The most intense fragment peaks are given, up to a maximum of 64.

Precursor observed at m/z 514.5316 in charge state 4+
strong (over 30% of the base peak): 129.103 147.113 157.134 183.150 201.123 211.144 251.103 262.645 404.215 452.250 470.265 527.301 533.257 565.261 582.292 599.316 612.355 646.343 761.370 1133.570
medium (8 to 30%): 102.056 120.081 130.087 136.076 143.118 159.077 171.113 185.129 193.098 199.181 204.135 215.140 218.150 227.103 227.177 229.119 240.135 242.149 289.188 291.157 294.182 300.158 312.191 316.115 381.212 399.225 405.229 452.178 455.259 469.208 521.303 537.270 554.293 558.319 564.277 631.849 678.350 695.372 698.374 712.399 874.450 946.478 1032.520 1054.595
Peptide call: ILNNSGLPITSAIDLEDAAK
Certainty: very high, 99%
PTMs: none; Theoretical neutral mass: 2054.0895 Da; Mass error: +3.8 ppm; Order not fixed by the main ion series: S5-G6, P8-I9, S11-A12
Peak identities: 147.113 y1, 218.150 y2, 289.188 y3, 404.215 y4, 533.257 y5, 646.343 y6, 761.370 y7, 874.450 y8, 1032.520 y10, 1133.570 y11, 227.177 b2, 455.259 b4, 599.316 b6, 712.399 b7, 129.103 y1-H2O, 130.087 y1-NH3, 201.123 y2-NH3, 582.292 b6-NH3, 695.372 b7-NH3, 199.181 a2, 294.182 int. PIT-H2O, 300.158 int. AID, 312.191 int. PIT, 316.115 int. EDA, 399.225 int. PITS, 470.265 int. PITSA, 102.056 Imm-E

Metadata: Sample origin: Homo sapiens. Recorded for this sample: material: colorectal tissue, microdissected cells (FFPE); clinical group: adenoma. Proteins were digested with trypsin. Fragmented by HCD.